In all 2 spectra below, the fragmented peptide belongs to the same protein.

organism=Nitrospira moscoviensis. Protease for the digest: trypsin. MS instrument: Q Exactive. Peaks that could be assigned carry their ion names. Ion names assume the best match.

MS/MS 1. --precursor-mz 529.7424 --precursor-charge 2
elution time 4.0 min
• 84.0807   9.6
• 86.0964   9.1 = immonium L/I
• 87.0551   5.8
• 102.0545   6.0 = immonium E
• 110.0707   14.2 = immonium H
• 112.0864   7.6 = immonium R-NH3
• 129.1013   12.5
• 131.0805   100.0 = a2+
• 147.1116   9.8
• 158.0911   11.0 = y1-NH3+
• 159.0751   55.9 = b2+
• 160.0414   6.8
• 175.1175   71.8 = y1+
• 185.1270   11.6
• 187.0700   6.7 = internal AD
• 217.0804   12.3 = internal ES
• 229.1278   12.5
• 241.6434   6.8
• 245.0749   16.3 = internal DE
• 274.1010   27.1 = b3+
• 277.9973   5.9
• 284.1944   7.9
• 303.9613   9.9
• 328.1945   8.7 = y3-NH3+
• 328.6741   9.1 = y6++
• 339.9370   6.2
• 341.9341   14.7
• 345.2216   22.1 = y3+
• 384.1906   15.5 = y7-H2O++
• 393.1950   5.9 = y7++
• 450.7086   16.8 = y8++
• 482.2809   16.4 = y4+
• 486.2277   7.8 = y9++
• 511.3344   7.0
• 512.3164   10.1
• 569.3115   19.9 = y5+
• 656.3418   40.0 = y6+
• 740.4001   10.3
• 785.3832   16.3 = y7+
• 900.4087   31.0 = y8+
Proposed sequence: SADESSHGLR (high, 99%)

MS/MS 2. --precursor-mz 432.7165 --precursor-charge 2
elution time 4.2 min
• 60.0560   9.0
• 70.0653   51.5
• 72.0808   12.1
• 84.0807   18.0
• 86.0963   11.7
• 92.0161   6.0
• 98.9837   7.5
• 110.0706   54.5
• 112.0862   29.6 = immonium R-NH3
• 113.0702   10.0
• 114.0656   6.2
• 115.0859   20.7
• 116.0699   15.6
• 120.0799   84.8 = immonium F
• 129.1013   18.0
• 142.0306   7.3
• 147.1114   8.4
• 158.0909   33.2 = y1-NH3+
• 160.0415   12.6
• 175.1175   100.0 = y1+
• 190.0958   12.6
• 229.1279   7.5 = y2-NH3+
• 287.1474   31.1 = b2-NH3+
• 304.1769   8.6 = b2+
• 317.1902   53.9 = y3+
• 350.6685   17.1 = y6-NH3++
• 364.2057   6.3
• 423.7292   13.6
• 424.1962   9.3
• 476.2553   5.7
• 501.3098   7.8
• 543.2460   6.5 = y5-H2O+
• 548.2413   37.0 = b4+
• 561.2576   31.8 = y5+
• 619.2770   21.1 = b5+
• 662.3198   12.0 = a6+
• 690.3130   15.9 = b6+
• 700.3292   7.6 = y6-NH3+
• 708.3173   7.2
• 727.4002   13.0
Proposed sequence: FREDAAR (fairly high, 95%)

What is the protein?
Translation initiation factor IF-2 (infB, A0A0K2GJQ7).

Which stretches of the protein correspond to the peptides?
SADESSHGLR (57-66), FREDAAR (215-221).

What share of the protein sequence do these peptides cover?
Covered residues: 17/838 (2%).